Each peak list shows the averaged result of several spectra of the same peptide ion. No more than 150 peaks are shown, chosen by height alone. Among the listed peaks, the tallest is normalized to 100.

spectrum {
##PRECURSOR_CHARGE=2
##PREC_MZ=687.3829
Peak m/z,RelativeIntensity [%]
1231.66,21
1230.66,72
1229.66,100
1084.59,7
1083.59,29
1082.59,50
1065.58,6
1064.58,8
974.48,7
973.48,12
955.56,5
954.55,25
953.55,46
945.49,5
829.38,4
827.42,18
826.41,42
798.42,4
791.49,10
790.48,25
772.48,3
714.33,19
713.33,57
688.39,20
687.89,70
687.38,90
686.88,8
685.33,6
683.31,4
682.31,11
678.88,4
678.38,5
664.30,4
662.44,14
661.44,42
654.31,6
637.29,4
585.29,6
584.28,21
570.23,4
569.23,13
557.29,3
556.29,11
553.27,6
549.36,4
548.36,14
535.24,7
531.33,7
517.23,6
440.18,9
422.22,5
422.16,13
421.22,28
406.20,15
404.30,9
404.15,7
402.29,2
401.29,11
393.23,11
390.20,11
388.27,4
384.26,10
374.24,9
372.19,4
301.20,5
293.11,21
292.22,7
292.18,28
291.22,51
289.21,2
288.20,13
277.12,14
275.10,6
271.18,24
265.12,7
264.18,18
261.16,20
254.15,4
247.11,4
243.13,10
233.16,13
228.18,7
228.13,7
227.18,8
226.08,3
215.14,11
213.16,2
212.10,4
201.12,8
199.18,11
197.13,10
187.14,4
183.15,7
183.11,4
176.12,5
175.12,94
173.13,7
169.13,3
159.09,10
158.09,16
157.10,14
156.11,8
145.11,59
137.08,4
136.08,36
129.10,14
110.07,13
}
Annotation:
| m/z | ion |
|---|---|
| 136.08 | Y immonium |
| 137.08 | Y immonium M+1 |
| 145.11 | cleaved tag |
| 158.09 | y1-NH3 |
| 175.12 | y1 |
| 176.12 | y1 M+1 |
| 199.18 | int. LL-CO |
| 215.14 | int. EL-CO |
| 227.18 | int. LL |
| 233.16 | int. LF-CO |
| 243.13 | int. EL |
| 261.16 | int. LF |
| 264.18 | a1 |
| 265.12 | int. EY-CO |
| 271.18 | y2-NH3 |
| 275.10 | int. EY-H2O |
| 288.20 | y2 |
| 289.21 | y2 M+1 |
| 292.18 | b1 |
| 293.11 | int. EY |
| 372.19 | int. ELF-H2O |
| 374.24 | int. LFL |
| 384.26 | y3-NH3 |
| 390.20 | int. ELF |
| 393.23 | a2 |
| 401.29 | y3 |
| 402.29 | y3 M+1 |
| 404.15 | int. EYE-H2O |
| 406.20 | int. YEL |
| 421.22 | b2 |
| 422.16 | int. EYE |
| 422.22 | b2 M+1 |
| 531.33 | y4-NH3 |
| 535.24 | int. EYEL |
| 548.36 | y4 |
| 549.36 | y4 M+1 |
| 553.27 | int. YELF |
| 556.29 | a3 |
| 557.29 | a3 M+1 |
| 584.28 | b3 |
| 585.29 | b3 M+1 |
| 661.44 | y5 |
| 662.44 | y5 M+1 |
| 678.38 | parent-H2O++ |
| 678.88 | parent-H2O++ M+1 |
| 685.33 | a4 |
| 687.38 | parent++ |
| 687.89 | parent++ M+1 |
| 688.39 | parent++ M+2 |
| 713.33 | b4 |
| 714.33 | b4 M+1 |
| 772.48 | y6-H2O |
| 790.48 | y6 |
| 791.49 | y6 M+1 |
| 798.42 | a5 |
| 826.41 | b5 |
| 827.42 | b5 M+1 |
| 945.49 | a6 |
| 953.55 | y7 |
| 954.55 | y7 M+1 |
| 955.56 | y7 M+2 |
| 973.48 | b6 |
| 974.48 | b6 M+1 |
| 1064.58 | y8-H2O |
| 1065.58 | y8-H2O M+1 |
| 1082.59 | y8 |
| 1083.59 | y8 M+1 |
| 1084.59 | y8 M+2 |
Suggested sequence: [+144.1021]-FEYELFLLR - 0.99
Mods: an iTRAQ 4-plex tag on the N-terminus
Elemental formula: C65[13C]3H100N13[15N]O16
Explained intensity: 72%

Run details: Sample from Plasmodium falciparum. Which fragmentation method? HCD.